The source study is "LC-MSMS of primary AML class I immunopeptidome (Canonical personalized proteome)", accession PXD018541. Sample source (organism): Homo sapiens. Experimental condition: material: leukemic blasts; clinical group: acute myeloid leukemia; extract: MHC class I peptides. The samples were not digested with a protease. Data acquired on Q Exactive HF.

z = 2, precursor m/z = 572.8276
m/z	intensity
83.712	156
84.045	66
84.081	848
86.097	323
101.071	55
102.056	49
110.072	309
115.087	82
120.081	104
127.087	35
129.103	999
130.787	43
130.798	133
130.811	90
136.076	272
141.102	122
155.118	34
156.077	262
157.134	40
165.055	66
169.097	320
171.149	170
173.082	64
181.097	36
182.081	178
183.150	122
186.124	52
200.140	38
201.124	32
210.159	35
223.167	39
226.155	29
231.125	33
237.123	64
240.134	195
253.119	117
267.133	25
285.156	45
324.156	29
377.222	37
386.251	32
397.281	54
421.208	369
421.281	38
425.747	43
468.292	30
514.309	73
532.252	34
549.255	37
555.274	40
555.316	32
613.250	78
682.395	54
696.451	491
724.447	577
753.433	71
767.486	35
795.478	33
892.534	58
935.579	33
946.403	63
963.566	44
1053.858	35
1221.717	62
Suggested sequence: RTKQPIPAAY (99%)
Modifications: none | Formula: C52H85N15O14 | Error: +0.5 ppm | Source protein: Parafibromin (CDC73, Q6P1J9) | Location: 281-290 | Species: Homo sapiens | Measured neutral mass: 1143.641 Da | Order not shown by the fragments: R1-K3, P5-I6
Identified fragments: y1 +Y (182.081); y2 +A (253.119); y3 +A (324.156); y4 +P (421.208); b3 +RTK (386.251); b4 +Q (514.309); b6 +PI (724.447); b8 +PA (892.534); b9 +A (963.566); a6 (696.451); a9 (935.579); int(PAA) (240.134); imm(Q-NH3) (84.045); imm(K-NH3) (84.081); imm(L/I) (86.097); imm(Q) (101.071); imm(Y) (136.076)